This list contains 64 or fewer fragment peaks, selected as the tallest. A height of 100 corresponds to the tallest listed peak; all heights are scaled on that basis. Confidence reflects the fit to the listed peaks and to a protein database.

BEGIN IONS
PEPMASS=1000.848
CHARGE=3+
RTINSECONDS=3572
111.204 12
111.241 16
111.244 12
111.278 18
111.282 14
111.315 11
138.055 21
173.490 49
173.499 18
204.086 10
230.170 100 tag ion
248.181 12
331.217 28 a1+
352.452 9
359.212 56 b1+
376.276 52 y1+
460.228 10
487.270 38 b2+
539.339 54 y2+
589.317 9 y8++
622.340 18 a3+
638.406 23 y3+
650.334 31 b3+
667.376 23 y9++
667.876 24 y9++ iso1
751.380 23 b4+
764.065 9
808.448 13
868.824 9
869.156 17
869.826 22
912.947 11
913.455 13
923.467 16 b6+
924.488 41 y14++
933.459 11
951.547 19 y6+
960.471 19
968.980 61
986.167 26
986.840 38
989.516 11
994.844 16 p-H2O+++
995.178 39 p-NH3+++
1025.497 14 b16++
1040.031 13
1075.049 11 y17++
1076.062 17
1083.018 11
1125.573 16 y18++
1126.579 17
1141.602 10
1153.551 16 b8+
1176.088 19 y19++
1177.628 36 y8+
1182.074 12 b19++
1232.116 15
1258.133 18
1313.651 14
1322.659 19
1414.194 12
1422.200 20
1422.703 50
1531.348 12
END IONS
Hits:
1. (+229.16)-EQYTTATEGTQVERPENQAVYK(+229.16) | 0.99
Mods: a TMT 6/10/11-plex tag on the N-terminus and a TMT 6/10/11-plex tag on K22 | Molecular formula: C124[13C]8H208N32[15N]2O45 | Theoretical neutral mass: 2999.5242 Da | Share of listed intensity explained: 51% | Bonds covered: 13 of 21 | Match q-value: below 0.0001 | Stretches of unproven order: T7-E8, G9-E13, P15-E16, N17-A19

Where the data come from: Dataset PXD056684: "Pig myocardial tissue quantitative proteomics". Sampled organism(s): Sus scrofa domesticus. Sample conditions: strain: Large White; material: myocardial tissue. The digest was prepared with trypsin. Which instrument and fragmentation? Orbitrap Fusion and HCD.